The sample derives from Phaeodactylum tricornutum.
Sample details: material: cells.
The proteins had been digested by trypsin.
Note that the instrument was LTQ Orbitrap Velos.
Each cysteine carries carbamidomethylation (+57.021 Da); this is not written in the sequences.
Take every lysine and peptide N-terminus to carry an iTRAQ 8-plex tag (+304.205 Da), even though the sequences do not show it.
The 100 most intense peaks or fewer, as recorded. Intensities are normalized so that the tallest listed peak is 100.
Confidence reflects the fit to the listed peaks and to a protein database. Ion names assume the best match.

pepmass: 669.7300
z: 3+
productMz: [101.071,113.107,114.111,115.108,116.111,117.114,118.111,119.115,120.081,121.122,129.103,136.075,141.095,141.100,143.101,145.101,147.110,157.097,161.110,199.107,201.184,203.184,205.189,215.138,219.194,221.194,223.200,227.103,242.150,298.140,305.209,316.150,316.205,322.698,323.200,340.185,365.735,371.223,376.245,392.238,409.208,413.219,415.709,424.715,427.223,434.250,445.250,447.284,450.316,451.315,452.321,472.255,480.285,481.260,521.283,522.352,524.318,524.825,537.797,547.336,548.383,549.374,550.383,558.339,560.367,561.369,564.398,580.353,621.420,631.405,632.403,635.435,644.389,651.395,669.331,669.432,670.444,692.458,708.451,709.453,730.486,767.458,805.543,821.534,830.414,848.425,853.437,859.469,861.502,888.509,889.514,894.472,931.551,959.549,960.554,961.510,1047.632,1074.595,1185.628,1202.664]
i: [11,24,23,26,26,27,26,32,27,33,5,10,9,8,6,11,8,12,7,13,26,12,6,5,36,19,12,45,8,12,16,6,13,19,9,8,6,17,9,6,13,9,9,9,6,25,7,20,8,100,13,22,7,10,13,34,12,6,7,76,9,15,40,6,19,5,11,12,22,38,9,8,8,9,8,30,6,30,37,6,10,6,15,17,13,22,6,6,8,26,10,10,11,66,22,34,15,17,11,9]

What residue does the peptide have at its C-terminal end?
Residue: lysine (K).

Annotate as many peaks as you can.
451.315 = y1; 522.352 = y2; 635.435 = y3; 692.458 = y4; 805.543 = y5; 392.238 = b1; 521.283 = b2; 848.425 = b5; 961.510 = b6; 1074.595 = b7; 1202.664 = b8; 830.414 = b5-H2O; 1185.628 = b8-NH3; 242.150 = internal GLA; 101.071 = imm. Q; 305.209 = whole tag; 113.107 = tag reporter; 114.111 = tag reporter; 115.108 = tag reporter; 116.111 = tag reporter; 117.114 = tag reporter; 118.111 = tag reporter; 119.115 = tag reporter; 121.122 = tag reporter; 452.321 = y1 isotope

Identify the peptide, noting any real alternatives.
SEPETLIQLGLAK, probability 0.90
Probably co-isolated: ELPPFAPELSAVK, charge 3, m/z 669.40; its peaks: 547.336 = b2; 550.383 = y2; 621.420 = y3; 644.389 = b3; 708.451 = y4; 821.534 = y5; 888.509 = b5; 959.549 = b6; 1047.632 = y7